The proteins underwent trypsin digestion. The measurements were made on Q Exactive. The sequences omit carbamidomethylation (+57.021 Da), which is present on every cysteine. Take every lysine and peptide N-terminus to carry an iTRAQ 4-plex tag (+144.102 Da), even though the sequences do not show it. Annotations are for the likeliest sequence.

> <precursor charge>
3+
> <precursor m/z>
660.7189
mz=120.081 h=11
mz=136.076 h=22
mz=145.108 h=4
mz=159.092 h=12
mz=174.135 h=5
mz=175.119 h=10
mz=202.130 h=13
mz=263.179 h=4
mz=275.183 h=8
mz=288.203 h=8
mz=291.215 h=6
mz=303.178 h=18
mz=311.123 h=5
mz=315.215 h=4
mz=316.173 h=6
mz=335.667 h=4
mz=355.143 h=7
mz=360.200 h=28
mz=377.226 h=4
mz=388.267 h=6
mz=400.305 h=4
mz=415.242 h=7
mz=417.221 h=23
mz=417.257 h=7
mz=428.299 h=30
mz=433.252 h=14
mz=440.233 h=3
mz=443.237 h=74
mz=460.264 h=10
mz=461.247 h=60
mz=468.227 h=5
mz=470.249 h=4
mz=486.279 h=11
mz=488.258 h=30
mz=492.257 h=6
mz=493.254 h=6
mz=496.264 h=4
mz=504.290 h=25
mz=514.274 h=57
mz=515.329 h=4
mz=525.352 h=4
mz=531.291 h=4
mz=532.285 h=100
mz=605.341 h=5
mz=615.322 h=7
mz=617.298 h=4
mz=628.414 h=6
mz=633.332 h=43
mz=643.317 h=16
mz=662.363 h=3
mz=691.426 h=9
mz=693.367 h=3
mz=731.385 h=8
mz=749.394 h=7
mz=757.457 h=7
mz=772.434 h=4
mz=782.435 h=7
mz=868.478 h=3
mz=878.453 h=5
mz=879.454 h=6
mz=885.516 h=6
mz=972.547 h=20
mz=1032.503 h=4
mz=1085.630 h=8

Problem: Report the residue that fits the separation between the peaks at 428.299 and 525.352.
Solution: Observed 97.053, residue mass 97.053, matched to proline (P).

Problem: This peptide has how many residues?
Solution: Residues: 16.

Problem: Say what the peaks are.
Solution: 145.108 [intact tag] | 174.135 [a1] | 175.119 [y1] | 202.130 [b1] | 288.203 [y2] | 315.215 [b2] | 400.305 [a3] | 428.299 [b3] | 515.329 [y4] | 525.352 [b4] | 628.414 [y5] | 757.457 [y6] | 782.435 [b6] | 885.516 [y7] | 972.547 [y8] | 1085.630 [y9]

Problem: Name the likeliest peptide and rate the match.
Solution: GLLPPCIISQELQVLR (confidence 99%)

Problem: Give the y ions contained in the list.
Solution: y1, y2, y4, y5, y6, y7, y8 and y9.

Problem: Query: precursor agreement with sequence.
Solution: The error is -0.5 ppm, given a calculated m/z of 660.7193.

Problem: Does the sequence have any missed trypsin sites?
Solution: Count: 0.